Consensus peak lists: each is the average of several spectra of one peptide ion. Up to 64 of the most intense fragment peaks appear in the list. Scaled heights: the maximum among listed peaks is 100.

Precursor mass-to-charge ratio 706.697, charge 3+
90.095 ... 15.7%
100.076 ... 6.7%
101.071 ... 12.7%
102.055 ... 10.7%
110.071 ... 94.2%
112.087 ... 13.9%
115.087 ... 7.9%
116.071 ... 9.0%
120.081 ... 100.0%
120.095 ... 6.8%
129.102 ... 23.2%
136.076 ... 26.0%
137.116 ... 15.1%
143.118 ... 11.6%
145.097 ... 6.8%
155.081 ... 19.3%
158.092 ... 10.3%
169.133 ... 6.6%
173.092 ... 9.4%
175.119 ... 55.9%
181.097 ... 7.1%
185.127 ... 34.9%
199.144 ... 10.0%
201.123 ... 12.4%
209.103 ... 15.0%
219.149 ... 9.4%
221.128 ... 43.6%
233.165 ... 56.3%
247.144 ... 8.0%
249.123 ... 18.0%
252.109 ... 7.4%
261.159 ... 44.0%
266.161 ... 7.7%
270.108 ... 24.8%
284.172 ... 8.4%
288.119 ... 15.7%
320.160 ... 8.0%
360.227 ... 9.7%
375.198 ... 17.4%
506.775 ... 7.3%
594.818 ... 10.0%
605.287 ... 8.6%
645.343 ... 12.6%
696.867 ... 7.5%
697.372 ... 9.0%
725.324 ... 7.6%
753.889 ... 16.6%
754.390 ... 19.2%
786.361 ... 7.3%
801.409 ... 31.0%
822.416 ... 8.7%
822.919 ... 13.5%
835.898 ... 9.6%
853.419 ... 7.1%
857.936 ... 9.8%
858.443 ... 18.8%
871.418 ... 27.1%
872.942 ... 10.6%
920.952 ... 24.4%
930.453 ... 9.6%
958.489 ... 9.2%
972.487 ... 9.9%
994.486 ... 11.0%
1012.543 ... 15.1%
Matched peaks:
102.055,imm. E
112.087,imm. R-NH3
120.081,imm. F
158.092,y1-NH3
175.119,y1
233.165,a2
261.159,b2
360.227,b3
375.198,y3
594.818,b10^2+
605.287,y5
786.361,y13-NH3^2+
801.409,y7
835.898,y14-NH3^2+
871.418,y15-NH3^2+
920.952,y16-NH3^2+
930.453,y8
972.487,b17^2+
994.486,y17-NH3^2+
Possible identities:
* LFVAVC[Carbamidomethyl]RGEREPVTEAER, probability 0.90
Molecular formula: C90H148N28O29S
Calculated monoisotopic mass: 2117.0688 Da
Bonds covered: 7 of 17
Protein match: Macrodomain Ori protein (maoP, P0ADN2)
Order taken from the database: L1-F2, A4-R10, P12-V13, T14-E15, A16-E17

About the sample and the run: The specimen is from Escherichia coli. Fragmented by HCD.